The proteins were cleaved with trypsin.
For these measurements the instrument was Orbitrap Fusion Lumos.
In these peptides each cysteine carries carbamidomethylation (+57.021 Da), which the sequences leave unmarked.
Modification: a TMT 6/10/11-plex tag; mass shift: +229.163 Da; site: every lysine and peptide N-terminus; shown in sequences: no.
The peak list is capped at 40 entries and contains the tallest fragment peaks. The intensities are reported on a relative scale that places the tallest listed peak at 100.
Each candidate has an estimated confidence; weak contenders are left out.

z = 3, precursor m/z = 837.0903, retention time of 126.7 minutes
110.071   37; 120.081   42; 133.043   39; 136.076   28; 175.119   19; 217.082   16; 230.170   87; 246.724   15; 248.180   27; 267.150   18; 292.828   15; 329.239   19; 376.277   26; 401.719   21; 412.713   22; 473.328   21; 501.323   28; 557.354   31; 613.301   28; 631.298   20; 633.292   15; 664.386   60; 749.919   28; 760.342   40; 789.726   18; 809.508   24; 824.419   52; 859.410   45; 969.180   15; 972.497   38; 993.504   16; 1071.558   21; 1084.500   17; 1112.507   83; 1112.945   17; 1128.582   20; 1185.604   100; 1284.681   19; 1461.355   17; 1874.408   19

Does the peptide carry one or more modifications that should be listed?
Modifications to report: none.

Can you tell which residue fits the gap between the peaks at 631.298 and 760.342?
The separation is 129.044, consistent with glutamate (E) at residue mass 129.043.

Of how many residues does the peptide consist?
20 residues in total.

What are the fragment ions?
175.119 -> y_1, 631.298 -> y_5, 760.342 -> y_6, 859.410 -> y_7, 972.497 -> y_8, 1071.558 -> y_9, 1128.582 -> y_10, 1185.604 -> y_11, 1284.681 -> y_12, 501.323 -> b_3, 664.386 -> b_4, 824.419 -> b_5, 1112.507 -> b_7, 473.328 -> a_3, 133.043 -> Imm-C(cam), 136.076 -> Imm-Y, 230.170 -> cleaved tag

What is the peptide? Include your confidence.
TLGYCCQLVGGVLVEQCPAR
Posterior probability: 99%

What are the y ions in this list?
y1, y5, y6, y7, y8, y9, y10, y11 and y12.

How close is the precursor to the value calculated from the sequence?
A theoretical m/z of 837.0903 puts the error at 0.0 ppm.

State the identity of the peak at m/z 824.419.
m/z 824.419, ion b_5, the first 5 residues (TLGYC), charge 1+.

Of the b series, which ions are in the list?
b3, b4, b5 and b7.